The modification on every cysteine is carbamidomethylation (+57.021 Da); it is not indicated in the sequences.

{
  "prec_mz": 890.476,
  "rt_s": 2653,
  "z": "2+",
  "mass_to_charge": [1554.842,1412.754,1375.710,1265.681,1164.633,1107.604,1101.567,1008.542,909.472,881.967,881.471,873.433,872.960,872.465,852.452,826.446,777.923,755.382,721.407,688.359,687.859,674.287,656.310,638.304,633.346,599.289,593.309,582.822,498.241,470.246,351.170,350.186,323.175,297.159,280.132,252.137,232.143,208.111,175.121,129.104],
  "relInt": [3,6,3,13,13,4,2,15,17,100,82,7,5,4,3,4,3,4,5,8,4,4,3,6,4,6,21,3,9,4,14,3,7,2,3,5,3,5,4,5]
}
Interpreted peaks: 175.121 y1 +R | 232.143 y2 +G | 593.309 y5 +PTY | 721.407 y6 +K | 852.452 y7 +M | 909.472 y8 +G | 1008.542 y9 +V | 1107.604 y10 +V | 1164.633 y11 +G | 582.822 y11²⁺ | 1265.681 y12 +T | 633.346 y12²⁺ | 1412.754 y13 +F | 1554.842 y15 +AA | 777.923 y15²⁺ | 826.446 y16²⁺ +P | 297.159 b3 +QPA | 208.111 b2-H2O | 280.132 b3-NH3 | 350.186 b4-H2O | 351.170 b4-NH3 | 498.241 b5-NH3 | 599.289 b6-NH3 | 656.310 b7-NH3 | 755.382 b8-NH3 | 881.471 precursor-H2O²⁺ | 881.967 precursor-NH3²⁺
Possible identities:
  QPAAFTGVVGMKPTYGR - 99%
Mods: none; Chemical formula: C80H126N22O22S; Calculated monoisotopic mass: 1778.9138 Da; Bonds covered: 14 of 16; Observed mass: 1778.937 Da; Order not fixed by the main ion series: P13-Y15

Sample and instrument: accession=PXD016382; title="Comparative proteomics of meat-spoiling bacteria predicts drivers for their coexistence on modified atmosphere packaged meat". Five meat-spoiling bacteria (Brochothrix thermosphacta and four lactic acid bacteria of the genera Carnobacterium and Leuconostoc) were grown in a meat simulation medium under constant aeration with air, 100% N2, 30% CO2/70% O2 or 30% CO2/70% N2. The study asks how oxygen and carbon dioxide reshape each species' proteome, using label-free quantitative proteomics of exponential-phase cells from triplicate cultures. Sample details: material: bacterial cells; medium: meat simulation medium; time: exponential growth phase. Protein cleavage by trypsin. Spectra were acquired by HCD fragmentation; the instrument was Q Exactive HF-X.